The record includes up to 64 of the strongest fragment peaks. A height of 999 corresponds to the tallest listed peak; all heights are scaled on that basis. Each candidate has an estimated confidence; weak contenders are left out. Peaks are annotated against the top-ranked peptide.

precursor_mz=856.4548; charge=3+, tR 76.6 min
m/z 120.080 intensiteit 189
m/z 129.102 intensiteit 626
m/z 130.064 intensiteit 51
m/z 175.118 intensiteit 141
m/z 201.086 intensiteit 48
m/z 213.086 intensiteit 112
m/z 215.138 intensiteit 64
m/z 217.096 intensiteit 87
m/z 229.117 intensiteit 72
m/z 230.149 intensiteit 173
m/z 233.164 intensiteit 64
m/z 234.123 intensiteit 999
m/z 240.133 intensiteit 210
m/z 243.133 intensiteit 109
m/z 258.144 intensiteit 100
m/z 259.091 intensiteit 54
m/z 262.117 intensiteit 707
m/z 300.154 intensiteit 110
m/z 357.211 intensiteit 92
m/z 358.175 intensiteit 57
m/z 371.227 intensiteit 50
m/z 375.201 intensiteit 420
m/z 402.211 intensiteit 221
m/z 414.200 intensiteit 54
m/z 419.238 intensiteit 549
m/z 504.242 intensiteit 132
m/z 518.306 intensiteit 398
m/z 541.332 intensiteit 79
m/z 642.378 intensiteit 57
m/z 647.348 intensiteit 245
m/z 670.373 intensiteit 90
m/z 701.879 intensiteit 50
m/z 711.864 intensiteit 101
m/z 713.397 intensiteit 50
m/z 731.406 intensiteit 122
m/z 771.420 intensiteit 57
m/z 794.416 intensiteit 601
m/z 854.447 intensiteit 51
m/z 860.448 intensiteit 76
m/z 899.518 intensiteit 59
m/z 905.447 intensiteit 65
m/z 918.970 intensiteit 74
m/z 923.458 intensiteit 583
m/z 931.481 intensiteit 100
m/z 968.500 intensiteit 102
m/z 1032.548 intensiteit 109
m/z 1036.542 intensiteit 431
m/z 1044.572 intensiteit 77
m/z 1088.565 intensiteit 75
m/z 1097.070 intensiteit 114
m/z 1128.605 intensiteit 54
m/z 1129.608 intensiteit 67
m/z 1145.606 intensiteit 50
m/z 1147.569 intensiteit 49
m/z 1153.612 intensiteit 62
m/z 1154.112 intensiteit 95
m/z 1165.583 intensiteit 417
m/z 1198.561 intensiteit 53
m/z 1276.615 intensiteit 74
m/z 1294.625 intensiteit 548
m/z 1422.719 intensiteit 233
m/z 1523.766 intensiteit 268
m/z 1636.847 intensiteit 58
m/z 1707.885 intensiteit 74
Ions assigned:
- 175.118: y1 +R
- 419.238: y3 +PF
- 518.306: y4 +V
- 647.348: y5 +E
- 794.416: y6 +F
- 923.458: y7 +E
- 1036.542: y8 +L
- 1165.583: y9 +E
- 1294.625: y10 +E
- 1422.719: y11 +K
- 711.864: y11²⁺
- 1523.766: y12 +T
- 1636.847: y13 +L
- 1707.885: y14 +A
- 854.447: y14²⁺
- 918.970: y15²⁺ +E
- 968.500: y16²⁺ +V
- 1032.548: y17²⁺ +K
- 1097.070: y18²⁺ +E
- 1153.612: y19²⁺ +I
- 262.117: b2 +NF
- 375.201: b3 +I
- 504.242: b4 +E
- 731.406: b6 +KV
- 860.448: b7 +E
- 931.481: b8 +A
- 1044.572: b9 +L
- 1145.606: b10 +T
- 701.879: b12²⁺ +KE
- 402.211: y3-NH3
- 905.447: y7-H2O
- 1147.569: y9-H2O
- 1276.615: y10-H2O
- 1088.565: y18-NH3²⁺
- 358.175: b3-NH3
- 713.397: b6-H2O
- 234.123: a2
- 201.086: EA internal
- 215.138: LT internal
- 229.117: VE internal
- 230.149: TK internal
- 240.133: EK-H2O internal
- 243.133: IE internal
- 258.144: EK internal
- 259.091: EE internal
- 300.154: VEA internal
- 357.211: EKV internal
- 371.227: IEK internal
- 120.080: imm(F)
- 1154.112: y19²⁺+i
Rank 1: NFIEKVEALTKEELEFEVPFR
Probability correct: 99%
Modified residues: none; Molecular formula: C119H183N27O36; Intensity explained: 87%; Backbone bonds with an ion: 18 of 20; From protein: FACT complex subunit SPT16 (SUPT16H, Q9Y5B9); Stretches of unproven order: N1-F2, P19-F20

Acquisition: Species of origin: Homo sapiens. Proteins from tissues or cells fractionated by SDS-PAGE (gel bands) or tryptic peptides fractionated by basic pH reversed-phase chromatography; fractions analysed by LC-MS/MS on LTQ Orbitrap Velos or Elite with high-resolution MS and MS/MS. Recorded for this sample: clinical group: histologically normal; time: fetal; material: heart; extract: basic reversed-phase peptide fractionation; method: basic reversed-phase fractionation, LTQ Orbitrap Elite; fraction: 29. enzyme=trypsin. Fragmentation used: HCD.